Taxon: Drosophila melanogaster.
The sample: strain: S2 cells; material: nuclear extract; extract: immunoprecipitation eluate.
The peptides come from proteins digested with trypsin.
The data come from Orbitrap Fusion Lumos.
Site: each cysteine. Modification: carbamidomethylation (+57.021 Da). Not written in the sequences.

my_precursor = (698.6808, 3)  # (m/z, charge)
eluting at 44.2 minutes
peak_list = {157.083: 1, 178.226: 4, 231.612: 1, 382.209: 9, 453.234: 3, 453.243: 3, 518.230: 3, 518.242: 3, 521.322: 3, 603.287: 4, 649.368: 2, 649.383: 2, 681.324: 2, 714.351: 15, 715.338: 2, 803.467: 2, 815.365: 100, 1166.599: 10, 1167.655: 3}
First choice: LM[Oxidation]QEPVPGINAIPDENNAR, probability 0.90
Mods: oxidation on M2
Monoisotopic mass: 2093.0212 Da
Precursor error: -0.3 ppm
Share of listed intensity explained: 81%
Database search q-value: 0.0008
Species: Drosophila melanogaster
Neutral mass: 2093.021 Da
Labelled peaks: y7 815.37 | b6 714.35 | b11 1166.60 | PGIN internal 382.21 | y5 603.29 | b4 518.23